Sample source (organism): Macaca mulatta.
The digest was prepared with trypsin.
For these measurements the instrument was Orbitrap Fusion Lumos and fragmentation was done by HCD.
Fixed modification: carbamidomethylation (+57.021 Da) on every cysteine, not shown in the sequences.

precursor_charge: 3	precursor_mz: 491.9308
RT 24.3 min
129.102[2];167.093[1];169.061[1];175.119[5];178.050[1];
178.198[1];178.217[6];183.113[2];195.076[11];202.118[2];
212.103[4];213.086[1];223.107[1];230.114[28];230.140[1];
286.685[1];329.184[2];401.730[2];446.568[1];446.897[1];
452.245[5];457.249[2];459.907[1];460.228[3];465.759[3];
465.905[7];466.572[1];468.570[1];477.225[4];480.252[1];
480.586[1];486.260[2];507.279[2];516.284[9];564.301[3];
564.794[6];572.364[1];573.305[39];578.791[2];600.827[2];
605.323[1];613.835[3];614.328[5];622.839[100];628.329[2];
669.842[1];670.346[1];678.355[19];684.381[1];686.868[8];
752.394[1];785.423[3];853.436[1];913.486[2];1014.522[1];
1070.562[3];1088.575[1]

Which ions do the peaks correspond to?
175.12 y1
202.12 a2
212.10 b2-H2O
213.09 b2-NH3
230.11 b2
286.69 y4^2
329.18 b3
401.73 y6^2
457.25 y7-NH3^2
465.76 y7^2
486.26 prec-NH3^3
507.28 y8-H2O^2
516.28 y8^2
564.30 y9-H2O^2
564.79 y9-NH3^2
572.36 y4
573.31 y9^2
613.84 y10-H2O^2
614.33 y10-NH3^2
622.84 y10^2
678.36 y11-NH3^2
684.38 y5-NH3
686.87 y11^2
785.42 y6-NH3
913.49 y7-NH3

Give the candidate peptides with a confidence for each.
TQVNTQTEQLRR
Reliability: almost certain
Also possible: nothing close

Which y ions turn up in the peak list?
y1, y4, y6, y7, y8, y9, y10 and y11.

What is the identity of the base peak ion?
m/z 622.839 corresponds to y10^2, i.e. the last 10 residues (VNTQTEQLRR), charge 2+.